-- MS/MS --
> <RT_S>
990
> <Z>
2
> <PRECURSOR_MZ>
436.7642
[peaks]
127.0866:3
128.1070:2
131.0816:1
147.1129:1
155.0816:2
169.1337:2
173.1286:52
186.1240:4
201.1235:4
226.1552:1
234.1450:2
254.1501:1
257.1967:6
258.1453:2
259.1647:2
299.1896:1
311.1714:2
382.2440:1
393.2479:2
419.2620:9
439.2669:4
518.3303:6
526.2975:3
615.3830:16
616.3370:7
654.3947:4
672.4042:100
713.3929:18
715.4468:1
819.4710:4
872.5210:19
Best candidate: SIGPVGKSK
Reliability: 99%
PTMs: none
Chemical formula: C38H69N11O12
Precursor mass error: +1.3 ppm
Share of listed intensity explained: 82%
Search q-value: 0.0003
Protein: Breast carcinoma-amplified sequence 1 (BCAS1, O75363)
Neutral mass: 871.514 Da
Stretches of unproven order: G6-K7
Ions assigned: 147.11 (y1), 234.15 (y2), 419.26 (y4), 518.33 (y5), 615.38 (y6), 672.40 (y7), 393.25 (y8++), 201.12 (b2), 258.15 (b3), 299.19 (y6-H2O++), 654.39 (y7-H2O), 173.13 (a2), 872.52 (parent), 127.09 (int. GP-CO), 155.08 (int. GP), 186.12 (int. GK), 254.15 (int. GPV), 311.17 (int. GPVG), 382.24 (int. PVGK)

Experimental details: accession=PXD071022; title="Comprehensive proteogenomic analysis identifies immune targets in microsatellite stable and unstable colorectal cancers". Source species: Homo sapiens. The workflow contained no protease digestion step. MS used: Orbitrap Ascend.